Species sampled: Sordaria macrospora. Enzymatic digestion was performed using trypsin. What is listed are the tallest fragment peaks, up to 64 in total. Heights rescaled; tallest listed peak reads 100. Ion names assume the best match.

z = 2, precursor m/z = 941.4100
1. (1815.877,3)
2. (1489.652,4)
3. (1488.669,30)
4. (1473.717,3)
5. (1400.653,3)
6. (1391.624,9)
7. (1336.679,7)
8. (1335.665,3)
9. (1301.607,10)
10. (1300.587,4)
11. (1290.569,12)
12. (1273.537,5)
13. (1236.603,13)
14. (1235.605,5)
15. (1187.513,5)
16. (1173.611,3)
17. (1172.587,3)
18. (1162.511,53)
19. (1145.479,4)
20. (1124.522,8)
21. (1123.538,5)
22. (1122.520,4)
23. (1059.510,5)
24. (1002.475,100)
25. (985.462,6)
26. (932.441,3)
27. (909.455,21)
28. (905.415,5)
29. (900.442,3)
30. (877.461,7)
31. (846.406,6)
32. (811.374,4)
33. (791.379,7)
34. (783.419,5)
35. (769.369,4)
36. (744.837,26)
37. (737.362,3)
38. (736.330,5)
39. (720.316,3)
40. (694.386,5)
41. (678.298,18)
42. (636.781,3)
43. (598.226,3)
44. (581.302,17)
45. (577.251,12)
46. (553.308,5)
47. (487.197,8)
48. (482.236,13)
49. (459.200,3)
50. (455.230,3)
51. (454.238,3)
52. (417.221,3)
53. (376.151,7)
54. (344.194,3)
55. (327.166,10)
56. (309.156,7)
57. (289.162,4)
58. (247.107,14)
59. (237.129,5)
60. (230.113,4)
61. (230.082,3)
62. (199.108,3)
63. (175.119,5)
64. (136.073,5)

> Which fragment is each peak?
ion	m/z
y1 +R	175.119
y2 +N	289.162
y3 +Q	417.221
y4 +C[+57.0215]	577.251
y5 +T	678.298
y6 +L	791.379
y8 +PN	1002.475
y9 +C[+57.0215]	1162.511
y10 +Q	1290.569
y11 +T	1391.624
y12 +P	1488.669
y12++	744.837
b6	720.316
y9-NH3	1145.479
y10-NH3	1273.537
y10-H2O++	636.781
y12-NH3++	736.330
b2-H2O	247.107
b3-H2O	376.151
b10-NH3	1187.513
internal PT	199.108
internal TQ	230.113
internal PTQ-H2O	309.156
internal PTQ	327.166
internal PTQC[+57.0215]	487.197

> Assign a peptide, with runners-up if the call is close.
YTEPTQC[+57.0215]PNLTC[+57.0215]QNR
Probability: 90%
Probably co-isolated: STGVHVLSM[+15.9949]AASGSSGM[+15.9949]LR, 2+, precursor 940.45. Ions: b5 482.236, b6 581.302, b7 694.386, b14 1301.607